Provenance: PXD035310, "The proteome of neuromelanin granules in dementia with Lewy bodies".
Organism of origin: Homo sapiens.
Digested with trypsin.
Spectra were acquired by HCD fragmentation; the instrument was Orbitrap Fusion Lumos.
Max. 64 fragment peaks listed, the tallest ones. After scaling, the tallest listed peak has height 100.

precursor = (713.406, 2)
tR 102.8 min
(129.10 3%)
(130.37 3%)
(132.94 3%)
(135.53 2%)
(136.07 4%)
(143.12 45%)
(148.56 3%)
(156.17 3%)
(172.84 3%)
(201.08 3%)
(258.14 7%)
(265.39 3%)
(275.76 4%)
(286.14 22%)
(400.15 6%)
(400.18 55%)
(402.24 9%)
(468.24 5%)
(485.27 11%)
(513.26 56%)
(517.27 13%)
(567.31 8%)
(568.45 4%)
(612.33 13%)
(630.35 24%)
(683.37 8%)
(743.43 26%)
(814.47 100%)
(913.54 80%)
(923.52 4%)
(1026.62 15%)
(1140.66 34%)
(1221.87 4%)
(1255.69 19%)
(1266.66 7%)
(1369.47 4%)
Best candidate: [+57.0215]-LDNLVAILDINR
Posterior probability: 90%
Could also be: none
PTMs: carbamidomethylation on the N-terminus
Formula: C62H108N18O20
Calculated mass: 1424.7987 Da
Organism: Homo sapiens
Measured neutral mass: 1424.797 Da
Ions assigned:
  814.47 y7
  913.54 y8
  513.26 b4
  400.18 b3
  143.12 a1
  1140.66 y10
  743.43 y6
  630.35 y5
  286.14 b2
  1255.69 y11
  1026.62 y9
  517.27 y4
  612.33 b5
  485.27 a4
  402.24 y3
  683.37 b6
  258.14 a2